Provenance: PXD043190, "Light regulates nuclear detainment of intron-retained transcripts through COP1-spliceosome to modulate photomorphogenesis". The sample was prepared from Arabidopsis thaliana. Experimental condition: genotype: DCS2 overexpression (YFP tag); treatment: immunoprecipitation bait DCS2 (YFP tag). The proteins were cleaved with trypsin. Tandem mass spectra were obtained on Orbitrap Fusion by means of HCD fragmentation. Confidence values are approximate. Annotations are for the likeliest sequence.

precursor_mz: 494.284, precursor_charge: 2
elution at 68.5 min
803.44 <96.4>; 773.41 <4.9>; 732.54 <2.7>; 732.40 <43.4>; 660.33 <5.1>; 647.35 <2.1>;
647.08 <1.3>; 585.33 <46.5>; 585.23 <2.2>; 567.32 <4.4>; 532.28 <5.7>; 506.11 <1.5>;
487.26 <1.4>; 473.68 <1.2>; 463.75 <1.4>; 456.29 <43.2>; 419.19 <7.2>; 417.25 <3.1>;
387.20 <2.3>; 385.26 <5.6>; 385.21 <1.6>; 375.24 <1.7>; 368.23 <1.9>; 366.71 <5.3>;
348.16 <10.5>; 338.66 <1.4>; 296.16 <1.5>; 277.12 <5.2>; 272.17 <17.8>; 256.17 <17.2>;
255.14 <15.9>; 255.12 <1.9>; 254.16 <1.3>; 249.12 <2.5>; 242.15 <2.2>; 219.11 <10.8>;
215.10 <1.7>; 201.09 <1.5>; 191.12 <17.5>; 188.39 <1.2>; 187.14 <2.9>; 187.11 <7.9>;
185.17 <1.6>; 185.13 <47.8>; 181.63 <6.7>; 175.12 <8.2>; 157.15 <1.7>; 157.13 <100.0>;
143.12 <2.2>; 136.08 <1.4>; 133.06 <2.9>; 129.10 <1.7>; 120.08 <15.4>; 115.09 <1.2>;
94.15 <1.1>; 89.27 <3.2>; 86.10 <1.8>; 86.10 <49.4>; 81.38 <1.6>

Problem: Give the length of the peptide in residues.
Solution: The peptide is 9 residues long.

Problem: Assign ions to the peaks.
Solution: y1 +R 175.12; y2 +P 272.17; y3 +I 385.26; y4 +A 456.29; y5 +E 585.33; y6 +F 732.40; y6++ 366.71; y7 +A 803.44; b2 +AI 185.13; b3 +A 256.17; b5 +FE 532.28; y2-H2O 254.16; y2-NH3 255.14; y3-NH3 368.23; y5-H2O 567.32; a2 157.13; internal AF-CO 191.12; internal EA 201.09; internal AF 219.11; internal FE-CO 249.12; internal FE 277.12; internal AFE 348.16; internal AFEA 419.19; imm(L/I) 86.10; imm(F) 120.08

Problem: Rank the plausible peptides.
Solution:
  AIAFEAIPR | 0.99